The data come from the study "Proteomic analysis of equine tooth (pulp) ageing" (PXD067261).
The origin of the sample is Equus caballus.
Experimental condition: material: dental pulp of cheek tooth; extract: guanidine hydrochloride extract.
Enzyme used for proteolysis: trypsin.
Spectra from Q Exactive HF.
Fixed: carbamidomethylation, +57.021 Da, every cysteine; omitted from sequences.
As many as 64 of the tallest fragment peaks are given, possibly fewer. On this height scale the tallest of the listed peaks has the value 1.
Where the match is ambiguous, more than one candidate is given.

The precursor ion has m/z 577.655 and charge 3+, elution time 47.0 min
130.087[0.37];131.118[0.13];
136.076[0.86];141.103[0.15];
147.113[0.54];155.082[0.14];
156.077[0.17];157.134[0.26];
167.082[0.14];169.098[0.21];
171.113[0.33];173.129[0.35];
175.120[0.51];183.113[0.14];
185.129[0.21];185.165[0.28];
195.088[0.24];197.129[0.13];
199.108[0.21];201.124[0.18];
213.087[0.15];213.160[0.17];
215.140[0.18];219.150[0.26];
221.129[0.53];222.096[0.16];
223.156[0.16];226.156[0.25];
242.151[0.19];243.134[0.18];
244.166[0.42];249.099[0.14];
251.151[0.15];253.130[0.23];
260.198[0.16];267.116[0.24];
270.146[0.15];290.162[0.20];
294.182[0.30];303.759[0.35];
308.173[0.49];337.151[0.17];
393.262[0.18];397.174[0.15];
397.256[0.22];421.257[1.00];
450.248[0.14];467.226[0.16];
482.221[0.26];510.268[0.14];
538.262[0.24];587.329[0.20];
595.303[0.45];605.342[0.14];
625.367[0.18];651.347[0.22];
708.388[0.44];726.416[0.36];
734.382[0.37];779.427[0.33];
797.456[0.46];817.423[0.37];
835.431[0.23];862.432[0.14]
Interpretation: HGLLPSETVATVEHIK
Certainty: near certain, 99%
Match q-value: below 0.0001
Protein: Pyridoxal phosphate homeostasis protein (PLPBP, A0A3Q2HLY4)
Protein positions: 145-160
Organism: Equus caballus
Neutral mass: 1729.943 Da
Stretches of unproven order: H1-G2, P5-S6, V12-E13
Fragment matches: 130.087 y1-NH3; 147.113 y1; 195.088 b2; 260.198 y2; 290.162 b3-H2O; 308.173 b3; 393.262 a4; 397.256 y3; 421.257 b4; 467.226 int(TVEH); 587.329 b6-H2O; 605.342 b6; 625.367 y5; 726.416 y6; 734.382 b7; 797.456 y7; 817.423 b8-H2O; 835.431 b8
Probable second peptide in the scan: MDQAIIFCR, 2+, precursor 577.28. Ions: 175.120 y1; 482.221 y3; 595.303 y4; 708.388 y5; 779.427 y6